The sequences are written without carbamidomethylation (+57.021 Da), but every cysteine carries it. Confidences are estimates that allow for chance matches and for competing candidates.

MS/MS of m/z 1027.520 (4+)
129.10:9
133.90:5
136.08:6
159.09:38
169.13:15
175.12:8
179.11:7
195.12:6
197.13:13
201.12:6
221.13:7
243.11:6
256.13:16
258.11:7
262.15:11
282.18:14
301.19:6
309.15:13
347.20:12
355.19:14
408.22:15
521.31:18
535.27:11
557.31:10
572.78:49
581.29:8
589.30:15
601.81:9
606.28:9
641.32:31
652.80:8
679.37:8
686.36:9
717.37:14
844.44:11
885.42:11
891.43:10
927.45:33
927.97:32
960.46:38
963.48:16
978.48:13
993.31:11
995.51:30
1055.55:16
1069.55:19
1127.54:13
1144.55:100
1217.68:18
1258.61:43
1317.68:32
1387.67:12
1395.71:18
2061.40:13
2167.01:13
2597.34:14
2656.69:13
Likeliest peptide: SAPVPVTTQNPPGAPPNVLWQTPLAWQNPSGWQNQTAR via the M+1 peak (50%); alternatively SAPVPVTTQNPPGAPPN(deam)VLWQTPLAWQNPSGWQNQTAR (25%); alternatively SAPVPVTTQNPPGAPPNVLWQ(deam)TPLAWQNPSGWQNQTAR (15%)
Measured neutral mass: 4106.051 Da (M+1 peak)
Fragment annotation (best match):
1144.55	y10
572.78	y10++
1258.61	y11
159.09	W immonium
960.46	y8
927.45	y16++
1317.68	b14
641.32	internal-PVTTQN
995.51	b10
521.31	internal-PPNVL
256.13	b3
169.13	internal-PV-CO
589.30	y5
408.22	internal-PPNV
355.19	b4
282.18	internal-PLA
717.37	y6
197.13	internal-PV
978.48	b10-NH3
1127.54	y10-NH3
309.15	internal-NPP
347.20	y3
885.42	y7-H2O
175.12	y1
243.11	internal-QN
201.12	internal-VT

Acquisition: Derived from Homo sapiens. Proteins were subjected to digestion with trypsin. Dissociation method: HCD.